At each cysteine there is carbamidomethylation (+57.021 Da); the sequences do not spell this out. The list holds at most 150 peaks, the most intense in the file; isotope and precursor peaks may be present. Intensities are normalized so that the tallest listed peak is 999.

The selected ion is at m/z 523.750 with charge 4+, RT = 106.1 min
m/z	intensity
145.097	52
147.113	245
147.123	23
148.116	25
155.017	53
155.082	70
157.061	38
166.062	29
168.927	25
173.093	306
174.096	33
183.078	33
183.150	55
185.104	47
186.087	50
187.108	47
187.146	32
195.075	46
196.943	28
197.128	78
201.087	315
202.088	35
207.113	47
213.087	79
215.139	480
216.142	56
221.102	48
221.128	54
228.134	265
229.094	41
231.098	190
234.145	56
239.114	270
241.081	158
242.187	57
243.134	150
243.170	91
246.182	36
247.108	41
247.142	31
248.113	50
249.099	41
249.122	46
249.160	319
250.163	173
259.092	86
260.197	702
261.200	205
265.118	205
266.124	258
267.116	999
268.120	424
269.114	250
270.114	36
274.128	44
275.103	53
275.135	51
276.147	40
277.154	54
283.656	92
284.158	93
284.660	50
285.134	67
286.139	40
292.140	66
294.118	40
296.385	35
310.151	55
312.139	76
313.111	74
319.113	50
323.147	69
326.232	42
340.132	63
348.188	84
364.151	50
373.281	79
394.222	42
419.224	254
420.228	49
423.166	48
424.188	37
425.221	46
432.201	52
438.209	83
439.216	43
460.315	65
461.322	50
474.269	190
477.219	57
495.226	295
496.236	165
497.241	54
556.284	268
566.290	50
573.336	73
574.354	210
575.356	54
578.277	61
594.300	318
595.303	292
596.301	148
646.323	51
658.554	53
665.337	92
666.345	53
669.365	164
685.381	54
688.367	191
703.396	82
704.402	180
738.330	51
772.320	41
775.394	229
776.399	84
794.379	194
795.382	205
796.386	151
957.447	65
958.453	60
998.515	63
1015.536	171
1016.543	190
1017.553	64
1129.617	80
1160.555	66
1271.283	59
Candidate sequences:
- LEEEFFHTFNELHANSK: high
Molecular formula: C95H134N24O30 | Monoisotopic mass: 2090.9698 Da | Explained intensity: 12% | Bond coverage: 7 of 16 | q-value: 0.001 | Protein: Chromosomal replication initiator protein DnaA (dnaA, O26057) | Residues: 222-238 | Protein's organism: Helicobacter pylori | Order not fixed by the main ion series: L1-E2, E3-E11
Fragment annotation: 147.113 -> y_1, 148.116 -> y_1 M+1, 215.139 -> a_2, 216.142 -> a_2 M+1, 234.145 -> y_2, 243.134 -> b_2, 348.188 -> y_3, 419.224 -> y_4, 420.228 -> y_4 M+1, 556.284 -> y_5, 669.365 -> y_6

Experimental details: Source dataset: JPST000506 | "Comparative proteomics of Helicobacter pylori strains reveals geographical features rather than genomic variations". Conditions of this sample: organism: Helicobacter pylori. Digestion was done with trypsin.